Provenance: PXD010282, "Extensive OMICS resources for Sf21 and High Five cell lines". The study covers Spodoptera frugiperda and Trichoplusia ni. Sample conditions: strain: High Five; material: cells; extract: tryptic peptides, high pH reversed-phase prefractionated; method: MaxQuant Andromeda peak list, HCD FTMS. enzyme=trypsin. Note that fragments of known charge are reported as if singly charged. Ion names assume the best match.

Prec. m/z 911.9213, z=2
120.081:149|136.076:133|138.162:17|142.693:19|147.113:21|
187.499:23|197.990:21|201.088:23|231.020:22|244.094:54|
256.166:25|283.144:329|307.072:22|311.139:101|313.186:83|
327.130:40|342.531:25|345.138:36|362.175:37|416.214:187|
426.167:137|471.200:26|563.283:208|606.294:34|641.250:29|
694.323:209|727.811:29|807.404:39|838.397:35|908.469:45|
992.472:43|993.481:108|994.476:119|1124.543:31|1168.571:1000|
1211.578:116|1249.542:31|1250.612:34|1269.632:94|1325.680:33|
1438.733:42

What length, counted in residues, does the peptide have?
15 residues in total.

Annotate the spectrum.
120.081: imm F
136.076: imm Y
147.113: y1
244.094: int(DQ)
283.144: a2
311.139: b2
327.130: int(DQT-H2O)
345.138: int(DQT)
416.214: y4
426.167: b3
563.283: y5
606.294: int(PYTIM)
694.323: y6
807.404: y7
1168.571: y10
1269.632: y11

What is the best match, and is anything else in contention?
FYDQTPYTIMFGPDK
Estimated confidence: very high, 99%
Runners-up: n/a